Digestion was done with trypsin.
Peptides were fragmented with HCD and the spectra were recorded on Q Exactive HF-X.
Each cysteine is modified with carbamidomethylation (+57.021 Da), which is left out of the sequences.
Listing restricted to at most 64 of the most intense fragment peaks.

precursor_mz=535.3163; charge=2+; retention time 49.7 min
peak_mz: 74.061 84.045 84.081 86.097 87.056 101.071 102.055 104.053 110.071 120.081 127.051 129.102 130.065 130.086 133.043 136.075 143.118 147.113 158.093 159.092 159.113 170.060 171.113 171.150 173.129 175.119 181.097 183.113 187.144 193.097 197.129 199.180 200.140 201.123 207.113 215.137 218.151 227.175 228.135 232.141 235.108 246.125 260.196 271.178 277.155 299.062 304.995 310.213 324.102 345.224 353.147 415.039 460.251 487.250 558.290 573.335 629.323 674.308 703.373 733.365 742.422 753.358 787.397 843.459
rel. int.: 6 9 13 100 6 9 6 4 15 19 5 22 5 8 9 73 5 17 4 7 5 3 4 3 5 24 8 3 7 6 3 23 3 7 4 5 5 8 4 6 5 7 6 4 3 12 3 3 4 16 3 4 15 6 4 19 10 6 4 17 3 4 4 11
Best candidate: IITIAAGPDAK (0.99)
Mods: none | Backbone bonds with an ion: 7 of 10 | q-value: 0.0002 | Order not shown by the fragments: G7-D9
Ion assignments: imm(T) (74.06), imm(K-NH3) (84.08), imm(L/I) (86.10), y1-H2O+ (129.10), y1-NH3+ (130.09), y1+ (147.11), a2+ (199.18), y2-H2O+ (200.14), y2-NH3+ (201.12), y2+ (218.15), b2+ (227.18), b3-H2O+ (310.21), y5+ (487.25), y6+ (558.29), y7+ (629.32), y8+ (742.42), y9+ (843.46)
Probably co-isolated: GDYCIDIGR [z=2] - y1+ (175.12), y2+ (232.14), y3+ (345.22), y4+ (460.25), y5+ (573.34), y6+ (733.37)